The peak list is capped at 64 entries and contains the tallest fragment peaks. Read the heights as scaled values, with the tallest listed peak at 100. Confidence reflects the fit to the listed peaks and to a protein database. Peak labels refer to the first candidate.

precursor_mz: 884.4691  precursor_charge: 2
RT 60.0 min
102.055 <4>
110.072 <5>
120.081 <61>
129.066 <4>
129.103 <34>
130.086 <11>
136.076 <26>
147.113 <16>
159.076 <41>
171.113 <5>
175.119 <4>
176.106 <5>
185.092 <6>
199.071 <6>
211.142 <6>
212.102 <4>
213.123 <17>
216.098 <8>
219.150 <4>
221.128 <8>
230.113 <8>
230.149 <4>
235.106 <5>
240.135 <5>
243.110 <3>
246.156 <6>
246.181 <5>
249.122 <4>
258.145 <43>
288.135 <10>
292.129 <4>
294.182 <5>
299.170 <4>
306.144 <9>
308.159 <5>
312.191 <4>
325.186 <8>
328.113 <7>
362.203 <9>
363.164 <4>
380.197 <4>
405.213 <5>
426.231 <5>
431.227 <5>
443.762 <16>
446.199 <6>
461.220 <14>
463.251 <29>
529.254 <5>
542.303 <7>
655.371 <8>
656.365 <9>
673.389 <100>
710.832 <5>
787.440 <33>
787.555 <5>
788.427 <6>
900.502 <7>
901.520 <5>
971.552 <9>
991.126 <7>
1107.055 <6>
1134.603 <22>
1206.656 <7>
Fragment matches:
m/z 147.113: y1 +K
m/z 362.203: y3 +NT
m/z 463.251: y4 +T
m/z 673.389: y6 +PL
m/z 971.552: y9 +AIN
m/z 159.076: b2 +TG
m/z 258.145: b3 +V
m/z 405.213: b4 +F
m/z 129.103: y1-18
m/z 130.086: y1-17
m/z 655.371: y6-18
m/z 656.365: y6-17
m/z 240.135: b3-18
m/z 230.149: a3
m/z 129.066: internal GA
m/z 211.142: internal PL
m/z 212.102: internal NP
m/z 216.098: internal TN
m/z 221.128: internal FT-28
m/z 230.113: internal TGA
m/z 235.106: internal AY
m/z 249.122: internal FT
m/z 288.135: internal FTG-18
m/z 292.129: internal GAY
m/z 294.182: internal PLT-18
m/z 299.170: internal AIN
m/z 306.144: internal FTG
m/z 312.191: internal PLT
m/z 325.186: internal INP
m/z 363.164: internal GAYA
m/z 426.231: internal NPLT
m/z 120.081: immonium F
m/z 136.076: immonium Y
Possible peptides:
#1 TGVFTGAYAINPLTNTK: 0.99
Modifications: none
Formula: C80H126N20O25
Precursor error: +1.9 ppm
Intensity explained: 68%
Bond coverage: 8 of 16
Protein: Leucine--tRNA ligase (leuS, A0AAE6M7K1)
Order not fixed by the main ion series: T1-G2, T5-Y8, A9-N11, P12-L13, N15-T16

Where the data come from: Recorded for this sample: material: cell pellet. The peptides come from proteins digested with trypsin. The measurements were made on Q Exactive.